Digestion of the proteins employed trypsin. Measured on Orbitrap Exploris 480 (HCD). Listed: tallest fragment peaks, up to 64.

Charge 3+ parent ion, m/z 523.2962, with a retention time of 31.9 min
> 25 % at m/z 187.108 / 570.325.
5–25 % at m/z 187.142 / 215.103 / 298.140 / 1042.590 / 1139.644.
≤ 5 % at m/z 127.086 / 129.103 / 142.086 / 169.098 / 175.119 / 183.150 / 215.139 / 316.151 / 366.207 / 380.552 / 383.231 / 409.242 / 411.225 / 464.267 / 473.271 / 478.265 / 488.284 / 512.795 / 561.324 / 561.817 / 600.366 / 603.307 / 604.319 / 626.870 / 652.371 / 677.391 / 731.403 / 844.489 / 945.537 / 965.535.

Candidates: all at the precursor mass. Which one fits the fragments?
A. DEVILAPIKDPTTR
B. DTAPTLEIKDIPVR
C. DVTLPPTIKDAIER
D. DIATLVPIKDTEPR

Select C (DVTLPPTIKDAIER).

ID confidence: 0.99
Ions assigned: 570.325 is y10 2+, 187.108 is a2, 1042.590 is y9, 215.103 is b2, 1139.644 is y10, 298.140 is b3-H2O, 316.151 is b3, 488.284 is y4, 731.403 is y6, 603.307 is y5, 945.537 is y8, 626.870 is y11 2+, 215.139 is int. TL, 677.391 is y12 2+, 561.817 is y10-NH3 2+, 175.119 is y1, 844.489 is y7, 473.271 is y8 2+, 561.324 is y10-H2O 2+, 652.371 is int. PPTIKD, 411.225 is b4-H2O, 464.267 is y8-H2O 2+, 512.795 is y9-H2O 2+, 409.242 is int. TLPP, 366.207 is y6 2+